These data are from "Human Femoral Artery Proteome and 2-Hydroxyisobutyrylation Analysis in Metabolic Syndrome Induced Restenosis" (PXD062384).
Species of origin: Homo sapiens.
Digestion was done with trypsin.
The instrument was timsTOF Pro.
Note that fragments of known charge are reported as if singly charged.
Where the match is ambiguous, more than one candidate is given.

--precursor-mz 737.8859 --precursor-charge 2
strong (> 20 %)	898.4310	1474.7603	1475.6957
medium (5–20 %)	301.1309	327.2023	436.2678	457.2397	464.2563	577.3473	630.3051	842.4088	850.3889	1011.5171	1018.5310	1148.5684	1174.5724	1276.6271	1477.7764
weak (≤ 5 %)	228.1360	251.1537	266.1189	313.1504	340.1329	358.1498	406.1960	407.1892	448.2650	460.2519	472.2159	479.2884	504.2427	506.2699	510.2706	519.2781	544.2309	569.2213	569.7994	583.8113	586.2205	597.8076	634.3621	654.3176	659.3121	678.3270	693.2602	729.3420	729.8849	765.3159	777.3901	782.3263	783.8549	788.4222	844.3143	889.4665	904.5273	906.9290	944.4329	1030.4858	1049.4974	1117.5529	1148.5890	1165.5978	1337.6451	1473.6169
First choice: VVQHLGPATDFYK
Confidence: firm
Competing matches: none
Theoretical neutral mass: 1473.7616 Da | Mass error: -3.0 ppm | Explained intensity: 49% | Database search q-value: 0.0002 | From protein: Protein transport protein Sec24B (SEC24B, O95487) | Residues: 837-849 | Stretches of unproven order: P7-D10, Y12-K13
Interpreted peaks:
- 1474.76: parent+
- 898.43: y8+
- 577.35: b5+
- 1011.52: y9+
- 1148.57: y10+
- 630.31: y11-NH3++
- 436.27: a4+
- 1276.63: y11+
- 464.26: b4+
- 457.24: y3+
- 1018.53: b10+
- 327.20: b3+
- 1165.60: b11+
- 506.27: y9++
- 634.36: b6+